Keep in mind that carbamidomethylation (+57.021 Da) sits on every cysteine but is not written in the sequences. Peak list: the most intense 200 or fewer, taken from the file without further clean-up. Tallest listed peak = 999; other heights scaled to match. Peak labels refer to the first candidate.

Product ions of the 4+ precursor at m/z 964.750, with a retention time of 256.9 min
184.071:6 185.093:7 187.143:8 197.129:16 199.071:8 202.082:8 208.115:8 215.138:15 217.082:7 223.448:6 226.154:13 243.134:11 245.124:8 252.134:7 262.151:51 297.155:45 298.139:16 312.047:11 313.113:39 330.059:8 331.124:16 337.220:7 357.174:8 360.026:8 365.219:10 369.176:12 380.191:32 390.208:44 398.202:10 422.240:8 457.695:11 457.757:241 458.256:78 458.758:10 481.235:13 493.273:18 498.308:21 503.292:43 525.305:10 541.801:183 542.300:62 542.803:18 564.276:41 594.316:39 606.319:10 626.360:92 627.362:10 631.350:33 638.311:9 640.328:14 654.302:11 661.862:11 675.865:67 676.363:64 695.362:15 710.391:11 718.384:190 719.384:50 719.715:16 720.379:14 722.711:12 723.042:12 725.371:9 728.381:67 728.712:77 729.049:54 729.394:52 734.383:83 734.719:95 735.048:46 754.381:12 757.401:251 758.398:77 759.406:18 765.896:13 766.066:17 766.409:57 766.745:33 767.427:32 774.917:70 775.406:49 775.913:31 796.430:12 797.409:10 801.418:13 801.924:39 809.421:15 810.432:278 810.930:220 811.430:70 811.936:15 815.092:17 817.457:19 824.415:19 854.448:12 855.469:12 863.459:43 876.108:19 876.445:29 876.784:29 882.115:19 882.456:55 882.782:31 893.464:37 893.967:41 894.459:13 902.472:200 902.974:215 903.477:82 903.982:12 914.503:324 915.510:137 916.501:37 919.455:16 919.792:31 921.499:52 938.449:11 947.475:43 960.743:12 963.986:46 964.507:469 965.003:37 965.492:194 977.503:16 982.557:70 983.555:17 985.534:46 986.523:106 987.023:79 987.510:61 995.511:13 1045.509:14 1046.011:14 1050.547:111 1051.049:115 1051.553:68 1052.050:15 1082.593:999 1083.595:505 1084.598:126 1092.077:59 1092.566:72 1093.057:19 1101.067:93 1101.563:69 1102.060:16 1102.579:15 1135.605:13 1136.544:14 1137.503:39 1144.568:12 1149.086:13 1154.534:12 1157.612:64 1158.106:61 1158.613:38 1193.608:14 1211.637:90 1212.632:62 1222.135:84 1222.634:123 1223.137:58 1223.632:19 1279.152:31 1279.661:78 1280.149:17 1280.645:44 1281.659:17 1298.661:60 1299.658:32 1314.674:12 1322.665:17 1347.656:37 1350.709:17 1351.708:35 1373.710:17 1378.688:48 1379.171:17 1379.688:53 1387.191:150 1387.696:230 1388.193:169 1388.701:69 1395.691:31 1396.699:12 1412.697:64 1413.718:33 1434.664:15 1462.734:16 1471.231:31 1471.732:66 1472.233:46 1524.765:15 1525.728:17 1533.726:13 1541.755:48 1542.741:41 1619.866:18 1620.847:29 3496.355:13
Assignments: 262.151 (y(2) +SR), 390.208 (y(3) +Q), 503.292 (y(4) +L), 631.350 (y(5) +Q), 718.384 (y(6) +S), 817.457 (y(7) +V), 914.503 (y(8) +P), 457.757 (y(8)^2), 985.534 (y(9) +A), 493.273 (y(9)^2), 1082.593 (y(10) +P), 541.801 (y(10)^2), 1211.637 (y(11) +E), 606.319 (y(11)^2), 1298.661 (y(12) +S), 1412.697 (y(13) +N), 1541.755 (y(14) +E), 498.308 (b(4)), 626.360 (b(5) +Q), 757.401 (b(6) +M), 854.448 (b(7) +P), 982.557 (b(8) +K), 1350.709 (b(12)), 675.865 (b(12)^2), 774.917 (b(14)^2 +PT), 1619.866 (b(15) +A), 810.432 (b(15)^2), 902.472 (b(17)^2 +PS), 986.523 (b(19)^2 +PA), 1050.547 (b(20)^2 +Q), 1101.067 (b(21)^2 +T), 734.383 (b(21)^3), 1157.612 (b(22)^2 +L), 1222.135 (b(23)^2 +E), 815.092 (b(23)^3), 1279.152 (b(24)^2 +N), 1322.665 (b(25)^2 +S), 882.115 (b(25)^3), 1387.191 (b(26)^2 +E), 1471.231 (b(28)^2 +PA), 245.124 (y(2)-NH3), 1193.608 (y(11)-H2O), 1280.645 (y(12)-H2O), 1395.691 (y(13)-NH3), 1379.688 (y(27)-H2O^2), 765.896 (b(14)-H2O^2), 766.409 (b(14)-NH3^2), 801.418 (b(15)-H2O^2), 801.924 (b(15)-NH3^2), 893.464 (b(17)-H2O^2), 977.503 (b(19)-H2O^2), 1092.077 (b(21)-H2O^2), 1149.086 (b(22)-NH3^2), 1378.688 (b(26)-NH3^2), 1462.734 (b(28)-NH3^2), 184.071 (NS-H2O internal), 185.093 (PS internal), 187.143 (TL-CO internal), 197.129 (PV internal), 199.071 (SE-H2O internal), 202.082 (NS internal), 215.138 (TL internal), 217.082 (SE internal), 226.154 (PK internal), 243.134 (EI internal), 297.155 (PAQ internal), 298.139 (PAE internal), 313.113 (ENS-H2O internal), 331.124 (ENS internal), 357.174 (LEN internal), 365.219 (PAPV internal), 369.176 (PAEA internal), 398.202 (PAQT internal), 525.305 (PVSQL internal), 640.328 (PAQTLE internal), 458.256 (y(8)^2 13C), 458.758 (y(8)^2 13C2), 542.300 (y(10)^2 13C), 542.803 (y(10)^2 13C2), 627.362 (b(5) 13C), 676.363 (b(12)^2 13C), 719.384 (y(6) 13C), 734.719 (b(21)^3 13C), 735.048 (b(21)^3 13C2), 758.398 (b(6) 13C), 759.406 (b(6) 13C2), 810.930 (b(15)^2 13C), 811.430 (b(15)^2 13C2), 811.936 (b(15)^2 13C3), 882.456 (b(25)^3 13C), 882.782 (b(25)^3 13C2), 893.967 (b(17)-H2O^2 13C), 902.974 (b(17)^2 13C), 903.477 (b(17)^2 13C2), 903.982 (b(17)^2 13C3), 915.510 (y(8) 13C), 983.555 (b(8) 13C), 987.023 (b(19)^2 13C), 1051.049 (b(20)^2 13C), 1051.553 (b(20)^2 13C2), 1052.050 (b(20)^2 13C3), 1083.595 (y(10) 13C), 1084.598 (y(10) 13C2), 1101.563 (b(21)^2 13C), 1102.060 (b(21)^2 13C2), 1158.106 (b(22)^2 13C), 1158.613 (b(22)^2 13C2), 1212.632 (y(11) 13C), 1222.634 (b(23)^2 13C), 1223.137 (b(23)^2 13C2), 1223.632 (b(23)^2 13C3), 1279.661 (b(24)^2 13C), 1281.659 (y(12)-H2O 13C), 1299.658 (y(12) 13C), 1351.708 (b(12) 13C), 1387.696 (b(26)^2 13C), 1388.193 (b(26)^2 13C2), 1388.701 (b(26)^2 13C3), 1396.699 (y(13)-NH3 13C), 1471.732 (b(28)^2 13C), 1472.233 (b(28)^2 13C2)
Peptide matches: {"RVEIQMPKPAEAPTAPSPAQTLENSEPAPVSQLQSR at M+1": "90%"}
Mods: none
Formula: C165H272N48O56S
Matched intensity: 78%
Bond coverage: 25 of 35
Protein match: Septin-9 (SEPTIN9, Q9UHD8)
Precursor neutral mass: 3854.971 Da (M+1 peak)
Order taken from the database: R1-I4, P9-A12, P13-T14, P16-S17, P18-A19, S35-R36

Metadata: The sample was obtained from Homo sapiens. Sample details: material: cell lysate tryptic digest; method: 1D RP UHPLC-MS/MS, 600 min gradient. enzyme=trypsin. Precursor fragmentation: HCD.